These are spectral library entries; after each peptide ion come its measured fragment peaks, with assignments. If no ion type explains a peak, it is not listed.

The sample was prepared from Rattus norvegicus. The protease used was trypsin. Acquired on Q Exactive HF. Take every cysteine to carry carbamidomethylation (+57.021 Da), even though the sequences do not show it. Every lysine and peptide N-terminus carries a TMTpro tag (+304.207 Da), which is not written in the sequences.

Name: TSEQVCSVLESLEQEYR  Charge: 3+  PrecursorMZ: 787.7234
m=1166.57;h=41 y9
m=1078.51;h=19 b7-H2O
m=1053.48;h=29 y8
m=924.44;h=37 y7
m=849.46;h=53 b5
m=750.40;h=100 b4
m=622.34;h=32 b3
m=338.18;h=19 y2
m=305.21;h=28 intact tag
m=175.12;h=70 y1
m=136.08;h=36 imm(Y)
Confidence: 99%

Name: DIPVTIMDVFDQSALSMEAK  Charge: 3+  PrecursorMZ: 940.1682
m=1765.90;h=12 b13
m=1747.89;h=11 b13-H2O
m=1550.81;h=14 b11
m=1435.78;h=15 b10
m=1288.71;h=58 b9
m=1189.65;h=72 b8
m=1140.63;h=17 y8
m=1074.62;h=44 b7
m=1053.59;h=23 y7
m=982.56;h=38 y6
m=943.58;h=78 b6
m=925.57;h=87 b6-H2O
m=869.47;h=84 y5
m=851.46;h=7 y5-H2O
m=830.49;h=100 b5
m=812.48;h=74 b5-H2O
m=782.44;h=46 y4
m=764.43;h=58 y4-H2O
m=729.45;h=76 b4
m=657.33;h=13 internal PVTIMD
m=651.40;h=50 y3
m=533.33;h=65 b2
m=522.36;h=59 y2
m=461.21;h=21 internal TIMD
m=451.32;h=56 y1
m=420.24;h=22 b1
m=402.16;h=12 internal DQSA
m=391.16;h=8 internal FDQ
m=360.16;h=15 internal IMD
m=263.10;h=7 internal FD
m=216.10;h=11 internal QS
m=215.14;h=7 internal TI
m=120.08;h=22 imm(F)
Confidence: 99%

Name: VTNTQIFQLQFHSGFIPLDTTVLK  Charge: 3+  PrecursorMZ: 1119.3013
m=3355.89;h=31 p
m=2491.33;h=6 b19
m=2166.17;h=40 b16
m=2148.15;h=7 b16-H2O
m=2138.17;h=14 a16
m=2053.08;h=63 b15
m=2035.06;h=11 b15-H2O
m=2025.09;h=46 a15
m=1906.01;h=29 b14
m=1888.00;h=17 b14-H2O
m=1848.99;h=24 b13
m=1830.97;h=7 b13-H2O
m=1821.00;h=10 a13
m=1761.96;h=23 b12
m=1733.97;h=10 a12
m=1732.00;h=12 y13
m=1624.90;h=17 b11
m=1594.94;h=8 y12
m=1507.90;h=8 y11
m=1477.83;h=14 b10
m=1349.77;h=33 b9
m=1303.82;h=10 y9
m=1236.69;h=22 b8
m=1190.73;h=100 y8
m=1172.72;h=6 y8-H2O
m=1108.63;h=35 b7
m=980.59;h=13 y6
m=961.56;h=70 b6
m=865.57;h=27 y5
m=848.48;h=56 b5
m=830.47;h=11 b5-H2O
m=764.52;h=12 y4
m=720.42;h=15 b4
m=663.47;h=16 y3
m=627.33;h=5 internal PLDTTV
m=619.38;h=10 b3
m=564.40;h=39 y2
m=505.33;h=8 b2
m=451.32;h=42 y1
m=429.19;h=7 internal FHSG
m=404.28;h=24 b1
m=389.22;h=6 internal QIF
m=376.29;h=8 a1
m=326.17;h=5 internal PLD
m=305.21;h=9 intact tag
m=276.13;h=9 internal FQ
m=120.08;h=10 imm(F)
m=110.07;h=27 imm(H)
Confidence: 99%

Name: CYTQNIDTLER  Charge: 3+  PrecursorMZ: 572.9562
m=1089.55;h=18 y9
m=1072.53;h=4 y9-NH3
m=988.50;h=18 y8
m=971.48;h=26 y8-NH3
m=970.50;h=7 y8-H2O
m=860.45;h=85 y7
m=857.41;h=6 b4
m=843.42;h=16 y7-NH3
m=746.40;h=43 y6
m=729.35;h=41 b3
m=711.34;h=32 b3-H2O
m=701.36;h=10 a3
m=633.32;h=76 y5
m=628.31;h=74 b2
m=616.29;h=5 y5-NH3
m=615.31;h=4 y5-H2O
m=600.31;h=100 a2
m=518.29;h=64 y4
m=417.25;h=8 y3
m=344.16;h=3 internal TQN
m=305.21;h=5 intact tag
m=304.16;h=8 y2
m=287.13;h=6 y2-NH3
m=230.11;h=13 internal TQ
m=175.12;h=30 y1
m=158.09;h=4 y1-NH3
Confidence: 99%